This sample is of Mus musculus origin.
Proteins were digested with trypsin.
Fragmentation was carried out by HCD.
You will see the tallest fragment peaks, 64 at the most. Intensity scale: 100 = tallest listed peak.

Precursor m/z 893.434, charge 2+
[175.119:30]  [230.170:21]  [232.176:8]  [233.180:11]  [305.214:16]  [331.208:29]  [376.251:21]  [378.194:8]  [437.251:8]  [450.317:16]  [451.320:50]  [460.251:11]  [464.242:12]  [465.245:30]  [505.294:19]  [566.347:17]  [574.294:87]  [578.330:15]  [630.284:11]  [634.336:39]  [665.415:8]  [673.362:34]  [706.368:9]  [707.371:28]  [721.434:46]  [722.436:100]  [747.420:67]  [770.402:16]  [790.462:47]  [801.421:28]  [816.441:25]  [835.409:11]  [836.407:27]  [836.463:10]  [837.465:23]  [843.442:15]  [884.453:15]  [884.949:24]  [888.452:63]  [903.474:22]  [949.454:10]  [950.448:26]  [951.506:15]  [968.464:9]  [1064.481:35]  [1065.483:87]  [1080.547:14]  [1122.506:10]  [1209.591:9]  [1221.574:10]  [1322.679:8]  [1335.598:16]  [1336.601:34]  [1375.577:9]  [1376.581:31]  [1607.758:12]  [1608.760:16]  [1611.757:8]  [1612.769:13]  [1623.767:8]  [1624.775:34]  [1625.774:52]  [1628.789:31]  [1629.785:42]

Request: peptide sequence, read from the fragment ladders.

Precursor m/z 893.434, charge 2+, neutral mass 1784.853 Da.

y-ion ladder, read starting at the C-terminus, from H2O plus a proton (19.018):
y1 175.119: +156.101 = R
y ion 331.208: +156.089 = maybe R, or G + V; order not shown
y ion 460.251: +129.043 = E
y ion 574.294: +114.043 = N
y ion 673.362: +99.068 = V
y ion 801.421: +128.059 = Q
y ion 888.452: +87.031 = S
Remaining mass between the last y ion and MH+: 897.41 = a gap (residues unknown)

We read the b series from the N-terminus, starting from a proton (1.007):
b1 376.251: +375.244 = A with the terminal +304.21
b2 505.294: +129.043 = E
b3 634.336: +129.042 = E
b4 747.420: +113.084 = L/I
b ion 1611.757: +864.337 = a gap (residues unknown)
Subtract the last b ion from the whole peptide (MH+, less water): 156.09 = R

Between the cleavages of b 747.420 and y 888.452, by the precursor mass: 151.00 = C(+47.98)

Together the steps give [+304.2071]-AEELC[+47.9847]SQVNE(156.089 Da)R, with each open stretch written as its mass. Mass does not tell L from I, so L stands for either.

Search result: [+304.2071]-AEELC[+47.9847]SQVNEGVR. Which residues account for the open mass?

156.089 = GV (calculated 156.090)
Its calculated mass is 1784.854 Da, and the precursor gives 1784.853.

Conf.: 0.90
Fragment ions: 175.119 -> y1 | 331.208 -> y3 | 460.251 -> y4 | 574.294 -> y5 | 673.362 -> y6 | 801.421 -> y7 | 888.452 -> y8 | 376.251 -> b1 | 505.294 -> b2 | 634.336 -> b3 | 747.420 -> b4 | 1611.757 -> b12 | 305.214 -> whole tag | 1612.769 -> b12 iso1